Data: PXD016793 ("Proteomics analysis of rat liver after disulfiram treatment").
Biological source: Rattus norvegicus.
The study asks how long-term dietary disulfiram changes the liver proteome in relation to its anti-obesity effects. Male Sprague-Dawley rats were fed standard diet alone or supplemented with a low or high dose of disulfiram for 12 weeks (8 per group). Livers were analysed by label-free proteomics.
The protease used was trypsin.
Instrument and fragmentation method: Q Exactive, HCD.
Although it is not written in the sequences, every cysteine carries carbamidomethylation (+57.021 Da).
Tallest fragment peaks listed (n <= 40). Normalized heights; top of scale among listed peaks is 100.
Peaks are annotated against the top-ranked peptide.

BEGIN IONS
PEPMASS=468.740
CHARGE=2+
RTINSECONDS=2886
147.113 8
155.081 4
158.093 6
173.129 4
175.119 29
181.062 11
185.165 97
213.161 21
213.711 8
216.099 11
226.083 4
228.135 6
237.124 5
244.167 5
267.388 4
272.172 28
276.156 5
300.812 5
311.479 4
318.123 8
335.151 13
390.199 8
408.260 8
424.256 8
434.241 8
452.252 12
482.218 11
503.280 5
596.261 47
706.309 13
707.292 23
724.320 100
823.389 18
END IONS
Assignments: 175.119 = y1+, 335.151 = y2+, 482.218 = y3+, 596.261 = y4+, 724.320 = y5+, 823.389 = y6+, 213.161 = b2+, 158.093 = y1-NH3+, 318.123 = y2-NH3+, 707.292 = y5-NH3+, 185.165 = a2+, 228.135 = VQ internal
Proposed peptide: LVQNFCR
Confidence in the match: very high
Matched intensity: 69%
Bond coverage: 6 of 6
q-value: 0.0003
Organism: Rattus norvegicus
Neutral mass: 935.465 Da
Order taken from the database: none